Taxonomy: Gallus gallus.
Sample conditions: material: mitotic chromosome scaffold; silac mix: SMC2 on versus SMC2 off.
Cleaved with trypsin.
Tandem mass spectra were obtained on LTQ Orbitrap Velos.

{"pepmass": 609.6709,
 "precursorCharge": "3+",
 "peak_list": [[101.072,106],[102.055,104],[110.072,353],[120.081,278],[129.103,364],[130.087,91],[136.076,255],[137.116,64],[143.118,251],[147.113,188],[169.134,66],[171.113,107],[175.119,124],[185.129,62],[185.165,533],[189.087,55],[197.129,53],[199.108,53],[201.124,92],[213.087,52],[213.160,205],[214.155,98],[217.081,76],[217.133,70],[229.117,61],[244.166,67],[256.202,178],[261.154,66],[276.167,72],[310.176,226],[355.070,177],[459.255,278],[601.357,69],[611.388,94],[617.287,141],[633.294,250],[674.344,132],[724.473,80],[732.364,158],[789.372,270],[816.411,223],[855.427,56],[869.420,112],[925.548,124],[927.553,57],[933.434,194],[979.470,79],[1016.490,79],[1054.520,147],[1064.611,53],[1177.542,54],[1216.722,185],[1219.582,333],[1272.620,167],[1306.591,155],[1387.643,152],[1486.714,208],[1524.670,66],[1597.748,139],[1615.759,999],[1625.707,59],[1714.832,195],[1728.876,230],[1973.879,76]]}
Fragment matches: imm Q at 101.07, y1-H2O at 129.10, y1-NH3 at 130.09, y1 at 147.11, b3-H2O++ at 169.13, y2 at 261.15, y4 at 459.26, b6 at 611.39, y6 at 674.34, b7 at 724.47, y7 at 789.37, b9 at 925.55, y9 at 1016.49
Interpretation: KLIQGALSNLDSQPTNK
Posterior probability: 90%
Mods: none
Molecular formula: C78H135N23O27
Calculated monoisotopic mass: 1825.9898 Da
Error: +0.6 ppm
Matched intensity: 19%
Cleavages seen: 9 of 16
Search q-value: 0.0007
Organism: Gallus gallus
Observed mass: 1825.991 Da
Residues whose order the peaks leave open: K1-A6, S12-Q13, P14-T15